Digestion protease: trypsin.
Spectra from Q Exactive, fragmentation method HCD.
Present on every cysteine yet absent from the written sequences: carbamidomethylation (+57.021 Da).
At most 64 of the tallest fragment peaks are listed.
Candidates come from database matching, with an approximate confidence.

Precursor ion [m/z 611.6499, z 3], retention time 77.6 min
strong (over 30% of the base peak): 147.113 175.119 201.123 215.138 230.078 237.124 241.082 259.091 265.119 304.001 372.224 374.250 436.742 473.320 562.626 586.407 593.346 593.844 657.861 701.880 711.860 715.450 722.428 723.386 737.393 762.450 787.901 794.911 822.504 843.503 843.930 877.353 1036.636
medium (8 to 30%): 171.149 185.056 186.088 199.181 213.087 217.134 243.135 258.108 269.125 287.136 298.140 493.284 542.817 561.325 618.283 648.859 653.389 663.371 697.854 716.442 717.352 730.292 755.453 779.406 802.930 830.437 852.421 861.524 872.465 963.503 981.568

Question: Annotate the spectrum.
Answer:
  175.119 y1
  217.134 a2
  374.250 y3
  473.320 y4
  562.626 y15+++
  586.407 y5
  701.880 y12++
  715.450 y6
  737.393 y13++
  794.911 y14++
  843.503 y7
  877.353 b8

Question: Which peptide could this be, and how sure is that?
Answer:
- FPDATETDLQELVAKR [firm]